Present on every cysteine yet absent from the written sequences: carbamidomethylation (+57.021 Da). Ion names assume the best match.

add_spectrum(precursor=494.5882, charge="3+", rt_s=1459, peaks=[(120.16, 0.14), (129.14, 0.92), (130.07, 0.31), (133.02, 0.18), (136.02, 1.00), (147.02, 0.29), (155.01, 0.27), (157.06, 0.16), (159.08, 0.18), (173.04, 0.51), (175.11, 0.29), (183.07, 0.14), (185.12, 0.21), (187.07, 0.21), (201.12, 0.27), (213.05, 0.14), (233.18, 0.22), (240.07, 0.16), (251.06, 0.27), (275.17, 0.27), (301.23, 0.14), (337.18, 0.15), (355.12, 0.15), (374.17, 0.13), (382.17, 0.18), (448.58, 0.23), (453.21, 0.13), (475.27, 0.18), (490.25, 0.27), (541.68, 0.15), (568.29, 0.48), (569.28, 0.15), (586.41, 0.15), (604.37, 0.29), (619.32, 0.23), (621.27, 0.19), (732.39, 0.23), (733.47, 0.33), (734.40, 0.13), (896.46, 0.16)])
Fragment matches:
- y1-H2O, 129.14
- immonium Y, 136.02
- y1, 147.02
- b2-NH3, 183.07
- y2, 275.17
- y3, 374.17
- b4-H2O, 382.17
- y7++, 448.58
- b5-H2O, 453.21
- y4, 475.27
- y9++, 541.68
- b6-H2O, 568.29
- b6-H2O M+1, 569.28
- y5, 604.37
- y6, 733.47
- y6 M+1, 734.40
- y7, 896.46
Shortlist: {"QASLADYEETVKK": "99%"}
Modified residues: none
Formula: C64H104N16O24
Matched intensity: 51%
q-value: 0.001
Residues the ladder does not order: Q1-L4, A5-D6

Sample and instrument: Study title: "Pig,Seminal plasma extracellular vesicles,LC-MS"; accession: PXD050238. The sample originates from Sus scrofa domesticus. Proteomics of seminal plasma extracellular vesicles from boars with extremely high or low sperm motility, to find protein biomarkers related to sperm motility. Twelve boars were studied, six per motility group. Recorded for this sample: strain: Yorkshire; material: seminal plasma extracellular vesicles; extract: ultracentrifugation-isolated vesicles, urea lysis, FASP trypsin digest. Digest: trypsin. Peptides were fragmented with HCD and the spectra were recorded on Orbitrap Fusion. Fragment tolerance: 0.5 m/z.